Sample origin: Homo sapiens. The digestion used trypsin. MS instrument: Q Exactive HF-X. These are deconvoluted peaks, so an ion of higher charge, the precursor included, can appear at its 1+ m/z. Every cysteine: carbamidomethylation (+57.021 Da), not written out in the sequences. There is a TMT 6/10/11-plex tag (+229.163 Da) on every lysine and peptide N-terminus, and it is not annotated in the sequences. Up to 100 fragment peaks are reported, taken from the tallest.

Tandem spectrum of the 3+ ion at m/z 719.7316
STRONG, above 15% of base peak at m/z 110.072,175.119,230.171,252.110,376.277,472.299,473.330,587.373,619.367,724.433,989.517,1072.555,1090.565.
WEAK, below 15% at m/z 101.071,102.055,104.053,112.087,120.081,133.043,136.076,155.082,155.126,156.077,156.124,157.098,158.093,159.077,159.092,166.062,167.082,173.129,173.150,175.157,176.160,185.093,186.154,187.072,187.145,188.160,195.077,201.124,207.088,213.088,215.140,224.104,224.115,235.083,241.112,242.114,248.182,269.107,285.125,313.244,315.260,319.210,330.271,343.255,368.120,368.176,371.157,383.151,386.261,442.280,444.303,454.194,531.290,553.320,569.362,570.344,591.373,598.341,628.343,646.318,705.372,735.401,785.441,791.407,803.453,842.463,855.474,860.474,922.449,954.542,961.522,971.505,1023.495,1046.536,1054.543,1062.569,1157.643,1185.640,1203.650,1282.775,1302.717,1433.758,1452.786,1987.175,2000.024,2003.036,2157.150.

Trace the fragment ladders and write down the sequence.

The uncharged mass of the precursor at m/z 719.7316 (3+) is 2156.173 Da.

y fragments, read from the C-terminus, starting with one water and one proton (19.018):
y1 376.277: +357.259 = K(+229.16)
y2 473.330: +97.053 = P
y3 587.373: +114.043 = N
y4 724.433: +137.060 = H
y5 855.474: +131.041 = M
y6 954.542: +99.068 = V
Subtracting the last y ion from MH+: 1202.64 = residues not identified by this step

b ions, from the N-terminus, starting at a proton (1.007):
b1 343.255: +342.248 = L/I with the terminal +229.16
b2 472.299: +129.044 = E
b3 619.367: +147.068 = F
b5 803.453: +184.086 = a gap that may be P + S (this step gives no order)
b6 860.474: +57.021 = G
b7 989.517: +129.043 = E
b8 1090.565: +101.048 = T
b9 1203.650: +113.085 = L/I
b10 1302.717: +99.067 = V
b11 1433.758: +131.041 = M

Putting the steps together: LEF<184.086>GETLVMHNPK. This is not a full sequence. Mass does not tell L from I, so L stands for either.

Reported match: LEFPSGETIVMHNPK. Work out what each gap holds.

The gap of 184.086 is PS, calculated 184.085.
Calculated mass 2156.171 Da; observed 2156.173 Da.

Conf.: confident
Explained peaks:
imm(E) 102.055
imm(M) 104.053
imm(H) 110.072
imm(F) 120.081
internal-PS-CO 157.098
internal-GE-CO 159.077
internal-PS-H2O 167.082
internal-PS 185.093
internal-GE 187.072
internal-TI-CO 187.145
internal-TI 215.140
internal-PSG-H2O 224.104
internal-HN-CO 224.115
tag ion 230.171
internal-MH-CO 241.112
internal-PSG 242.114
internal-HN 252.110
internal-MH 269.107
a1 315.260
b1 343.255
internal-VMH 368.176
internal-PSGE 371.157
y1 376.277
internal-MHN 383.151
a2 444.303
b2 472.299
y2 473.330
y3-H2O 569.362
y3-NH3 570.344
y3 587.373
a3 591.373
b3 619.367
y4 724.433
b5-H2O 785.441
b5 803.453
b6-H2O 842.463
y5 855.474
b6 860.474
y6 954.542
a7 961.522
b7-H2O 971.505
b7 989.517
a8 1062.569
b8-H2O 1072.555
b8 1090.565
b9-H2O 1185.640
b9 1203.650
b10 1302.717
b11 1433.758